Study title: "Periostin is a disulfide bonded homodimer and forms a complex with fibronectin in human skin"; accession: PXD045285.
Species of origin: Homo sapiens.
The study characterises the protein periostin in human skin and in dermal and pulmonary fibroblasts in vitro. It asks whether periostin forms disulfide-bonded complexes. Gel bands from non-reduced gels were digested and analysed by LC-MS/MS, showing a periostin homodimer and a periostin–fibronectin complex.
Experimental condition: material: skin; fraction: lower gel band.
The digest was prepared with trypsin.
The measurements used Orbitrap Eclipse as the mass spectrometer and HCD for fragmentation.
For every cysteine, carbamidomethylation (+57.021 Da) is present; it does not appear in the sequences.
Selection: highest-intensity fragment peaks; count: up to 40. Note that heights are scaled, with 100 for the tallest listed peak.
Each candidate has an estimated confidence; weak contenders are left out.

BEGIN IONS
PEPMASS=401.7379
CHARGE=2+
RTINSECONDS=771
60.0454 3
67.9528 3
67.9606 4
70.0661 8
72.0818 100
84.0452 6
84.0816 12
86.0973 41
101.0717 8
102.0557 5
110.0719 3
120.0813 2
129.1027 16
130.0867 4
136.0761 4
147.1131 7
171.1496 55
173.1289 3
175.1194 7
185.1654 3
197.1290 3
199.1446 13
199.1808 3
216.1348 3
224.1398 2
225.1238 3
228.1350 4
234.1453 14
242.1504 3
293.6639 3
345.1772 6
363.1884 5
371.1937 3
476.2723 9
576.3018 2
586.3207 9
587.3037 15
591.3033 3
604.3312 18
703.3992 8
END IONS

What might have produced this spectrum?
VVQLESK
How sure: 99%
Could also be: none in contention

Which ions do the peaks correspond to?
60.05 imm S; 72.08 imm V; 84.05 imm E-H2O; 84.08 imm K-NH3; 86.10 imm L/I; 101.07 imm Q; 102.06 imm E; 129.10 y1-H2O+; 130.09 y1-NH3+; 147.11 y1+; 171.15 a2+; 199.14 b2+; 216.13 y2-H2O+; 228.14 int. VQ; 234.15 y2+; 242.15 int. QL; 293.66 y5-H2O++; 345.18 y3-H2O+; 363.19 y3+; 371.19 int. QLE; 476.27 y4+; 586.32 y5-H2O+; 587.30 y5-NH3+; 604.33 y5+; 703.40 y6+

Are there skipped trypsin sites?
None.